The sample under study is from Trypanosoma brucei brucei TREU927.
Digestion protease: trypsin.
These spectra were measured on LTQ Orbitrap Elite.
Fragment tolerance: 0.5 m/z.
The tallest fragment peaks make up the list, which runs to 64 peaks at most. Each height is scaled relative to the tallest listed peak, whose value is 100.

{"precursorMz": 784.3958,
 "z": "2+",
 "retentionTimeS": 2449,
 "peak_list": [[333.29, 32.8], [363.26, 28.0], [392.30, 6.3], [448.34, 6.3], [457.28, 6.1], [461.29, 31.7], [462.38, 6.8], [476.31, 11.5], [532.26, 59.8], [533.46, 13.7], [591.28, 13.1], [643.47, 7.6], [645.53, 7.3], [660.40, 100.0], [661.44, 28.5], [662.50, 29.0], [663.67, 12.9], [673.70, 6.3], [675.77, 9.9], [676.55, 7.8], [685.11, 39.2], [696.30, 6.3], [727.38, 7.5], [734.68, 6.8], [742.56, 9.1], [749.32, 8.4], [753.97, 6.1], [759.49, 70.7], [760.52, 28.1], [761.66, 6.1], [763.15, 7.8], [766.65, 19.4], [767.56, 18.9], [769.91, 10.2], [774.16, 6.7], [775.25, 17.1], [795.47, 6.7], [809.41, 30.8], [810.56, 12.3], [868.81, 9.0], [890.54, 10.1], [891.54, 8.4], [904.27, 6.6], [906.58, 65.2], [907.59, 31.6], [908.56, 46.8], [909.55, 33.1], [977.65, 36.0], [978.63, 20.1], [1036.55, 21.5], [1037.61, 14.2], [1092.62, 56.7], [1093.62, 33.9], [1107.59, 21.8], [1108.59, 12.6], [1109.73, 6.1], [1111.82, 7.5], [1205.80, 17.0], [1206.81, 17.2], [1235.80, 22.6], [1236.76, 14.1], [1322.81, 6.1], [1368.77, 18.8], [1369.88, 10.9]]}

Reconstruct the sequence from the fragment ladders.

From precursor m/z 784.3958 and charge 2+, the neutral mass comes to 1566.777 Da.

y ladder (C-terminus first), start = water + proton (19.018):
y 333.29: +314.27 = a gap that fits K/Q + W (order open)
y 461.29: +128.00 = K/Q
y 532.26: +70.97 = A
y 660.40: +128.14 = K/Q
y 759.49: +99.09 = V
y 906.58: +147.09 = F
y 977.65: +71.07 = A
y 1092.62: +114.97 = D
y 1205.80: +113.18 = L/I
y 1368.77: +162.97 = Y
Between the last y ion and the whole peptide (MH+): 199.01 = a gap that fits A + K/Q (order open)

Series: b; read from: N-terminus; start: a proton (1.007):
b 363.26: +362.25 = residues left unassigned
b 476.31: +113.05 = L/I
b 591.28: +114.97 = D
b 662.50: +71.22 = A
b 809.41: +146.91 = F
b 908.56: +99.15 = V
b 1036.55: +127.99 = K/Q
b 1107.59: +71.04 = A
b 1235.80: +128.21 = K/Q
b 1322.81: +87.01 = S
Taking water and the last b ion from MH+ leaves 226.96 = a gap that fits A + R, or K/Q + V, or L/I + N (order open)

Together the steps give {199.01}YLDAFV(K/Q)A(K/Q)S{226.96}, with each open stretch written as its mass. L = Leu or Ile.

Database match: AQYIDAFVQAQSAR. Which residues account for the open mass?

The gap of 199.01 is AQ, calculated 199.096.
The gap of 226.96 is AR, calculated 227.138.
Whole peptide: calculated 1566.779 Da, measured 1566.777.

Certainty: 99%
Peak annotations: 660.40 = y6; 759.49 = y7; 906.58 = y8; 532.26 = y5; 1092.62 = y10; 908.56 = b8; 685.11 = y12++; 977.65 = y9; 1093.62 = y10 13C; 909.55 = b8 13C; 333.29 = y3; 461.29 = y4; 907.59 = y8 13C; 809.41 = b7; 662.50 = b6; 661.44 = y6 13C; 760.52 = y7 13C; 363.26 = b3; 1235.80 = b11; 1107.59 = b10; 1036.55 = b9; 978.63 = y9 13C; 1368.77 = y12; 1205.80 = y11; 1037.61 = b9 13C; 1236.76 = b11 13C; 533.46 = y5 13C; 591.28 = b5; 663.67 = b6 13C; 1108.59 = b10 13C; 810.56 = b7 13C; 476.31 = b4; 1369.88 = y12 13C; 890.54 = b8-H2O; 742.56 = y7-NH3; 643.47 = y6-NH3; 645.53 = b6-NH3; 462.38 = y4 13C; 448.34 = a4; 1322.81 = b12